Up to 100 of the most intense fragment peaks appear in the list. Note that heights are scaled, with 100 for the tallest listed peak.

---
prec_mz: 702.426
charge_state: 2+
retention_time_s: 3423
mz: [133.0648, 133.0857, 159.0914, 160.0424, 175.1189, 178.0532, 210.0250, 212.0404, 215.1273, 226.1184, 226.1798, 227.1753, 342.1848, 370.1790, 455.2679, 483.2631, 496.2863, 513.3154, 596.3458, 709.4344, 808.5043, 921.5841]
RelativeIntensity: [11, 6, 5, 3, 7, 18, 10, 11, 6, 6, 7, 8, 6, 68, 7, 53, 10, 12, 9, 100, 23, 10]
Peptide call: C(pyrocam)IILLVPVPQLR
Conf.: favoured, 70%
Could also be: none found
Peaks accounted for:
175.1189	y1
226.1184	int. PQ
227.1753	int. II
342.1848	a3
370.1790	b3
455.2679	a4
483.2631	b4
496.2863	y4-NH3
513.3154	y4
596.3458	b5
709.4344	y6
808.5043	y7
921.5841	y8

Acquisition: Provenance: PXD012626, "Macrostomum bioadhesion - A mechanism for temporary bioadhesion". The sample under study is from Macrostomum lignano. Sample conditions: strain: DV1; material: adhesive footprints. Proteins were cut into peptides with trypsin. Spectra from Q Exactive, fragmentation method HCD.